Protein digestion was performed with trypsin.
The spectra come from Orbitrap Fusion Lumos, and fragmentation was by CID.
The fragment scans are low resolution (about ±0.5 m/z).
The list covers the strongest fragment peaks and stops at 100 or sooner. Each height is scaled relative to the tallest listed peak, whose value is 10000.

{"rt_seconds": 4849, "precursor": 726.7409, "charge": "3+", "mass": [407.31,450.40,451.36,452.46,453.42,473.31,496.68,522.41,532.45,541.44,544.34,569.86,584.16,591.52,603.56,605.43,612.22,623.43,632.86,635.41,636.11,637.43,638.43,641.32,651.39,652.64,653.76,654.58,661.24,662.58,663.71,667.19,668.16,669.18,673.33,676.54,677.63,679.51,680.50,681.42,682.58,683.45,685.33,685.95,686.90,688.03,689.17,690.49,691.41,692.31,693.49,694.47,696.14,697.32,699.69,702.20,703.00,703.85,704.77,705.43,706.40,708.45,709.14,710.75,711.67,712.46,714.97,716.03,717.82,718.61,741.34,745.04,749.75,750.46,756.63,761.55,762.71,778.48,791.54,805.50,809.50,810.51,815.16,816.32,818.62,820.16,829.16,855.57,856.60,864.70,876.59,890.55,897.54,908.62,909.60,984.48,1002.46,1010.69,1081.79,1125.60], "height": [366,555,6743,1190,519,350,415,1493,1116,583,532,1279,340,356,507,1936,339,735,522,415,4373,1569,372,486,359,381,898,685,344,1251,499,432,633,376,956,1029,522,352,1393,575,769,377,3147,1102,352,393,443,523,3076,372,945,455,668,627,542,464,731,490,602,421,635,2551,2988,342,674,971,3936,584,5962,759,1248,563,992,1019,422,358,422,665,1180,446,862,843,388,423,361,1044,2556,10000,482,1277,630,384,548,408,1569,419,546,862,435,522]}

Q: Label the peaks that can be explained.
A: b14-H2O++ at 855.57, y1+ at 451.36, b9++ at 636.11, y11++ at 714.97, b10++ at 685.33, b13++ at 829.16, y3-H2O+ at 605.43, y2+ at 522.41, y4+ at 680.50, b14++ at 864.70, y1+ M+1 at 452.46, y5-H2O+ at 791.54, b2+ at 532.45, b13-H2O++ at 820.16, b10-H2O++ at 676.54, b4+ at 750.46, y5+ at 809.50, y3+ at 623.43, y4+ M+1 at 681.42, b5+ at 897.54, b3+ at 603.56, y6+ at 908.62

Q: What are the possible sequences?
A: (+304.21)-NLAFFSTNAVEGTAK(+304.21)
ID confidence: 99%
Other candidates: none

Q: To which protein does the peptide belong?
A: Sodium/potassium-transporting ATPase subunit alpha (Atpalpha, P13607), residues 259 to 273 (shared; other genes: 4).

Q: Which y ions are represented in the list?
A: y1, y2, y3, y4, y5, y6 and y11.

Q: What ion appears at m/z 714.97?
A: The ion y11++ accounts for m/z 714.97: the last 11 residues (FSTNAVEGTAK), charge 2+.